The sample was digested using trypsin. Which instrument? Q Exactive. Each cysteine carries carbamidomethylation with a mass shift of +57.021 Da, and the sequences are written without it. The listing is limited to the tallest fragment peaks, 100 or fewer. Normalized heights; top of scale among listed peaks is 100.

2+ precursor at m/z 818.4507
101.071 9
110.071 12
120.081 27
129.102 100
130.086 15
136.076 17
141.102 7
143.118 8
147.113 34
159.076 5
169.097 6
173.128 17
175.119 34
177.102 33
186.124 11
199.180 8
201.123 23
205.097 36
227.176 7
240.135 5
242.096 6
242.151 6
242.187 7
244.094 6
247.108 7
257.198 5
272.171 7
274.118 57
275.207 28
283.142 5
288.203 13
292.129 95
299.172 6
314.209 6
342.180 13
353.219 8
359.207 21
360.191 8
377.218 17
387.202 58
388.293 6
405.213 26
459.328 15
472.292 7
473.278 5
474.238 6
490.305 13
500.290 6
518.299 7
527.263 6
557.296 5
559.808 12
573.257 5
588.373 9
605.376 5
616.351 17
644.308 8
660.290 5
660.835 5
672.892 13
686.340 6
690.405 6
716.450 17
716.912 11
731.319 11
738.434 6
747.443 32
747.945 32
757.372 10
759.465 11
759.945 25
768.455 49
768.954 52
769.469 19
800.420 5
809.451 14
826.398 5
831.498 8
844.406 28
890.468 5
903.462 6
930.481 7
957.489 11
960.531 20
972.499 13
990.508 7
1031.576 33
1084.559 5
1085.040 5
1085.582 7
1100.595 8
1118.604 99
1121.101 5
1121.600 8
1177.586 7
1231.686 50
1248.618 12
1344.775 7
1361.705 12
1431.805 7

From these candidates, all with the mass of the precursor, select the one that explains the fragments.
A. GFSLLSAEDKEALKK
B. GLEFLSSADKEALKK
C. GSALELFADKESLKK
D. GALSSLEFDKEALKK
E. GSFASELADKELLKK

A
The b and y ions that match come to 22 for A, 9 for B, 5 for C, 10 for D and 8 for E.

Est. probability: 99%
Annotation:
y1 147.113
y2 275.207
y3 388.293
y4 459.328
y5 588.373
y7 831.498
y8 960.531
y9 1031.576
y10 1118.604
y10++ 559.808
y11 1231.686
y11++ 616.351
y12 1344.775
y12++ 672.892
y13 1431.805
b2 205.097
b3 292.129
b4 405.213
b5 518.299
b11 1177.586
b12 1248.618
b13 1361.705
y1-H2O 129.102
y1-NH3 130.086
y2-H2O 257.198
y10-H2O 1100.595
b3-H2O 274.118
b4-H2O 387.202
b5-H2O 500.290
a2 177.102
a4 377.218
a5 490.305
parent-H2O++ 809.451
SA internal 159.076
SL-CO internal 173.128
LL-CO internal 199.180
SL internal 201.123
LL internal 227.176
LK internal 242.187
SLL internal 314.209
imm(F) 120.081